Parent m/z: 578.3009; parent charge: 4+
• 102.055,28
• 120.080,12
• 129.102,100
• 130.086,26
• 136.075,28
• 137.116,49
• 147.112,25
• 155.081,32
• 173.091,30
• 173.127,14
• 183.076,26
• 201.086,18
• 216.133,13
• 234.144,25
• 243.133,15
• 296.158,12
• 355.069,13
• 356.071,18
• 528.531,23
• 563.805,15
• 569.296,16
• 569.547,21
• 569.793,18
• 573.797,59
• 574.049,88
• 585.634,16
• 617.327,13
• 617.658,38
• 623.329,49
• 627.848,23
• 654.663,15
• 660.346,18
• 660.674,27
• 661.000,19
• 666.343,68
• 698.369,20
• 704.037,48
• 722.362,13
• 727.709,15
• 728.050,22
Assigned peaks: {"y1 +K": 147.11, "y2 +S": 234.14, "y10^2+": 563.81, "y11^2+ +K": 627.85, "y15^3+": 585.63, "y16^3+ +L": 623.33, "y17^3+ +E": 666.34, "y18^3+ +L": 704.04, "y19^3+ +A": 727.71, "b2 +EA": 201.09, "y1-18": 129.10, "y1-17": 130.09, "y2-18": 216.13, "b2-18": 183.08, "b3-18": 296.16, "a1": 102.06, "a2": 173.09, "p-18^4+": 573.80, "p-17^4+": 574.05, "int LE": 243.13, "immonium Y": 136.08, "y19^3+ iso1": 728.05}
Leading candidate: EALELRDNDKTRYMGKGVSK 0.90
Modifications: none
Precursor error: -2.3 ppm
Explained intensity: 66%
Bond coverage: 9 of 19
Source protein: Alpha-enolase (ENO1, P06733)
Position in protein: 45-64
Organism: Homo sapiens
Measured neutral mass: 2309.174 Da

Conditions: Sample species: Homo sapiens. Experimental condition: material: cell lysate; method: SILAC, Q Exactive; silac pair: MCF-10A vs MCF-7. The fragments were produced by HCD.